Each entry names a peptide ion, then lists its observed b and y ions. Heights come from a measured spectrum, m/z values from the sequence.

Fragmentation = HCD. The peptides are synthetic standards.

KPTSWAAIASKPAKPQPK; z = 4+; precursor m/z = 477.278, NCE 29
1051.626/0.01 (y10)|980.589/0.02 (y9)|855.472/0.02 (b8)|790.451/0.01 (y15²⁺)|765.462/0.31 (y7)|
742.388/0.31 (b7)|671.351/0.30 (b6)|668.409/0.02 (y6)|653.896/0.11 (y13²⁺)|618.377/0.43 (y12²⁺)|
600.314/0.19 (b5)|597.372/0.01 (y5)|593.337/0.08 (y17³⁺)|587.333/0.01 (b17³⁺)|582.859/0.57 (y11²⁺)|
526.317/1.00 (y10²⁺)|490.798/0.17 (y9²⁺)|469.277/0.13 (y4)|447.282/0.07 (y8²⁺)|436.266/0.02 (y13³⁺)|
414.235/0.05 (b4)|412.587/0.06 (y12³⁺)|388.908/0.15 (y11³⁺)|383.235/0.11 (y7²⁺)|371.698/0.05 (b7²⁺)|
351.213/0.05 (y10³⁺)|336.179/0.06 (b6²⁺)|300.661/0.06 (b5²⁺)|244.166/0.13 (y2)|235.142/0.03 (y4²⁺)|
226.155/0.06 (b2)|147.113/0.04 (y1)

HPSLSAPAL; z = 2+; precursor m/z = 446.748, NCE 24
761.394/1.00 (b8)|690.357/0.10 (b7)|593.304/0.95 (b6)|381.201/0.12 (b8²⁺)|345.682/0.35 (b7²⁺)|
300.192/0.43 (y3)|235.119/0.09 (b2)|203.139/0.12 (y2)|132.102/0.80 (y1)

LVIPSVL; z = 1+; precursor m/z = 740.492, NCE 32
609.397/0.02 (b6)|528.339/0.13 (y5)|510.329/0.02 (b5)|415.255/1.00 (y4)|326.244/0.05 (b3)|
318.202/0.07 (y3)|231.170/0.18 (y2)|213.160/0.33 (b2)

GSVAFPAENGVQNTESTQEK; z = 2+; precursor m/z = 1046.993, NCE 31
1778.819/0.06 (y16)|1631.751/0.79 (y15)|1534.698/0.11 (y14)|1463.661/0.12 (y13)|1334.618/0.25 (y12)|
1220.575/0.25 (y11)|1163.554/0.09 (y10)|1064.485/0.36 (y9)|936.427/0.31 (y8)|889.913/0.16 (y16²⁺)|
822.384/0.22 (y7)|816.379/0.54 (y15²⁺)|767.853/0.01 (y14²⁺)|759.367/0.02 (b8)|732.334/0.02 (y13²⁺)|
721.336/0.16 (y6)|630.325/0.01 (b7)|592.294/0.34 (y5)|505.262/0.16 (y4)|462.235/0.13 (b5)|
404.214/0.09 (y3)|315.166/1.00 (b4)|276.155/0.09 (y2)|244.129/0.70 (b3)|147.113/0.07 (y1)|
145.061/0.02 (b2)

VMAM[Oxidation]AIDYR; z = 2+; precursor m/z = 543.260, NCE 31
986.443/0.14 (y8)|855.403/0.77 (y7)|784.366/0.27 (y6)|748.337/0.01 (b7)|637.330/0.65 (y5)|
566.293/0.23 (y4)|520.226/0.02 (b5)|493.725/0.06 (y8²⁺)|453.209/0.19 (y3)|449.189/0.04 (b4)|
428.205/0.08 (y7²⁺)|392.687/0.09 (y6²⁺)|338.182/1.00 (y2)|302.153/0.16 (b3)|231.116/0.37 (b2)|
175.119/0.15 (y1)

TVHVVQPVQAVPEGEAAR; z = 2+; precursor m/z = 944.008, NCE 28
1549.833/0.13 (y15)|1450.765/0.40 (y14)|1351.696/0.38 (y13)|1223.638/1.00 (y12)|1158.663/0.11 (b11)|
1126.585/0.03 (y11)|1059.595/0.04 (b10)|1027.517/0.07 (y10)|988.557/0.02 (b9)|899.458/0.08 (y9)|
860.499/0.04 (b8)|843.950/0.34 (y16²⁺)|828.421/0.05 (y8)|729.353/0.32 (y7)|664.378/0.33 (b6)|
536.319/0.32 (b5)|503.257/0.05 (y5)|437.251/0.48 (b4)|338.182/0.55 (b3)|317.193/0.03 (y3)|
175.119/0.03 (y1)

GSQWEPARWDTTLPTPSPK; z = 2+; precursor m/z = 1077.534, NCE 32
1726.818/0.07 (b15)|1566.828/0.07 (y14)|1528.718/0.27 (b13)|1415.634/0.03 (b12)|1314.586/0.02 (b11)|
1242.636/0.02 (y11)|1213.538/0.18 (b10)|1005.508/0.02 (y17²⁺)|941.530/0.18 (y9)|912.432/0.05 (b8)|
840.483/0.03 (y8)|783.917/0.15 (y14²⁺)|739.435/0.10 (y7)|626.351/0.64 (y6)|588.241/0.03 (b5)|
529.298/0.09 (y5)|459.199/0.05 (b4)|428.250/0.84 (y4)|331.198/0.11 (y3)|273.119/0.07 (b3)|
244.166/1.00 (y2)|147.113/0.05 (y1)

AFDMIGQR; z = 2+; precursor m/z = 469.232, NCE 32
866.419/0.04 (y7)|719.350/1.00 (y6)|604.324/0.32 (y5)|473.283/0.30 (y4)|465.180/0.03 (b4)|
360.199/0.39 (y3)|334.140/0.32 (b3)|303.178/0.02 (y2)|219.113/0.18 (b2)|175.119/0.12 (y1)

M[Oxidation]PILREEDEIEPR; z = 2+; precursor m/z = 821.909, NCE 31
1371.646/0.25 (b11)|1129.519/0.03 (b9)|1016.453/0.06 (y8)|1000.477/0.17 (b8)|887.411/0.02 (y7)|
885.450/0.03 (b7)|758.368/0.06 (y6)|748.391/0.06 (y12²⁺)|643.341/0.44 (y5)|514.298/0.13 (y4)|
401.214/0.03 (y3)|358.180/0.03 (b3)|272.172/1.00 (y2)|175.119/0.09 (y1)